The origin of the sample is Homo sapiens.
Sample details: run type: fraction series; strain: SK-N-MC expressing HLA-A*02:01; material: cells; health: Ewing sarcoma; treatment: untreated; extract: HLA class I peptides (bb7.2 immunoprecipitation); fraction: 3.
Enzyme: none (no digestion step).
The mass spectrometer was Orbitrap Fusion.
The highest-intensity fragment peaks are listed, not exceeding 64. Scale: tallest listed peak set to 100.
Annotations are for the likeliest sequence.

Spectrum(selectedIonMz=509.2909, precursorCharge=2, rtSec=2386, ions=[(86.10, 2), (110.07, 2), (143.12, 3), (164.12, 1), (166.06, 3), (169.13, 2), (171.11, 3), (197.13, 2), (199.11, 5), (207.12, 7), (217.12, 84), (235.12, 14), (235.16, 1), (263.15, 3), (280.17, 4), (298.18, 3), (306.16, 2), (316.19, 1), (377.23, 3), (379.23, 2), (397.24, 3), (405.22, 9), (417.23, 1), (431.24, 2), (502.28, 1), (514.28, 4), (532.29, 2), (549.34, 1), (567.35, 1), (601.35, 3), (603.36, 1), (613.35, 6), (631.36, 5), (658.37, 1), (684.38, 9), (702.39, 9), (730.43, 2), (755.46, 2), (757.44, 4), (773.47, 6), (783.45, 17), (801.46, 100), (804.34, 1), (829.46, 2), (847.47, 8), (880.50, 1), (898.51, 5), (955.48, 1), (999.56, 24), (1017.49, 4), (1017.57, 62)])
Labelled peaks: imm H at 110.07, a2 at 143.12, int PV-CO at 169.13, b2 at 171.11, int PV at 197.13, y2-H2O at 199.11, int PH-CO at 207.12, y2 at 217.12, int PH at 235.12, y3-H2O at 298.18, int APH at 306.16, y3 at 316.19, a4 at 377.23, int PVTV at 397.24, b4 at 405.22, int PHPV at 431.24, b5 at 502.28, int PHPVT at 532.29, b6 at 601.35, y6 at 613.35, int PHPVTV at 631.36, b7-H2O at 684.38, b7 at 702.39, a8 at 773.47, b8-H2O at 783.45, b8 at 801.46, y8-H2O at 829.46, y8 at 847.47, b9-H2O at 880.50, b9 at 898.51, prec at 1017.57
Proposed sequence: VAPHPVTVPT
Chance of being right: 0.99
Elemental formula: C47H76N12O13 | Mass error: +1.7 ppm | Share of listed intensity explained: 86% | Backbone bonds with an ion: 7 of 9 | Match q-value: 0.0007 | Taxon: Homo sapiens